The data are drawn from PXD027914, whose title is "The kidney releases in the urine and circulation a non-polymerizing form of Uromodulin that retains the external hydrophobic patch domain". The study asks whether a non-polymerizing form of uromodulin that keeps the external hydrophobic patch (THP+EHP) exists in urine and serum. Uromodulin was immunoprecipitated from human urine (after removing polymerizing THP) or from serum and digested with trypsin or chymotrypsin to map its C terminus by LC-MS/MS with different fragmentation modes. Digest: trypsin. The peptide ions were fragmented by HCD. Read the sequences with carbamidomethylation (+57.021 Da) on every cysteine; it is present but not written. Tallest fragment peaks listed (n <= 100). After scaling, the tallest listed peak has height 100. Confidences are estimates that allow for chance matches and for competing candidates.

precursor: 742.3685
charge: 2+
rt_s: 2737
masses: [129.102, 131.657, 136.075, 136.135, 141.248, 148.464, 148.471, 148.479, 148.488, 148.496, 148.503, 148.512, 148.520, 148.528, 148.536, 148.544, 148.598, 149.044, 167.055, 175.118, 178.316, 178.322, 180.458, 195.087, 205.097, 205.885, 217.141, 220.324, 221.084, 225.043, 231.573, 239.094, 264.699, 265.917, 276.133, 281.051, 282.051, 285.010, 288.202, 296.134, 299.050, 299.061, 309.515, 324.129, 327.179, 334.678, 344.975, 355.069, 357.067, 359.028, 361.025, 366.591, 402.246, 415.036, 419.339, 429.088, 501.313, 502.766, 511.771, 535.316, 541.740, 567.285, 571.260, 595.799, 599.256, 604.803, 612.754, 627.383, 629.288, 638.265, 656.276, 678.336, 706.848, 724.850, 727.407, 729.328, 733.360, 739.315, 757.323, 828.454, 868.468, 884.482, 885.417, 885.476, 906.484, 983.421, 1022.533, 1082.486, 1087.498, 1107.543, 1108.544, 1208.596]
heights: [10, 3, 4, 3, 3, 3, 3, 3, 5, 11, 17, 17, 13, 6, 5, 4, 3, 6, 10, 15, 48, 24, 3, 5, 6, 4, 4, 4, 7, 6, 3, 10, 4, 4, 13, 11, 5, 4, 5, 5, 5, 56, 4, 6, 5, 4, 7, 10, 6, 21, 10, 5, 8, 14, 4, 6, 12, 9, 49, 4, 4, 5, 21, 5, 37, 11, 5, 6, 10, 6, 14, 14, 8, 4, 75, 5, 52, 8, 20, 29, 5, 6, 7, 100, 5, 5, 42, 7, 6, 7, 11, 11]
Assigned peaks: 175.118 -> y1 +R, 288.202 -> y2 +I, 402.246 -> y3 +N, 501.313 -> y4 +V, 727.407 -> y6 +PE, 828.454 -> y7 +T, 885.476 -> y8 +G, 1022.533 -> y9 +H, 511.771 -> y9(2+), 1208.596 -> y11 +GE, 604.803 -> y11(2+), 678.336 -> y12(2+) +F, 706.848 -> y13(2+) +G, 276.133 -> b3 +AGF, 599.256 -> b6 +GEH, 656.276 -> b7 +G, 757.323 -> b8 +T, 983.421 -> b10 +PE, 1082.486 -> b11 +V, 502.766 -> y9-H2O(2+), 567.285 -> y10-H2O(2+), 595.799 -> y11-H2O(2+), 638.265 -> b7-H2O, 739.315 -> b8-H2O, 571.260 -> a6, 729.328 -> a8, 733.360 -> parent-H2O(2+), 195.087 -> internal-HG, 205.097 -> internal-GF, 296.134 -> internal-HGT, 324.129 -> internal-GEH
Rank 1: AGFGEHGTPEVNIR - 99%
Modifications: none; Formula: C64H98N20O21; Theoretical neutral mass: 1482.7215 Da; Intensity explained: 55%; Bond coverage: 11 of 13; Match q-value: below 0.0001; Measured neutral mass: 1482.722 Da; Residues whose order the peaks leave open: G4-E5, P9-E10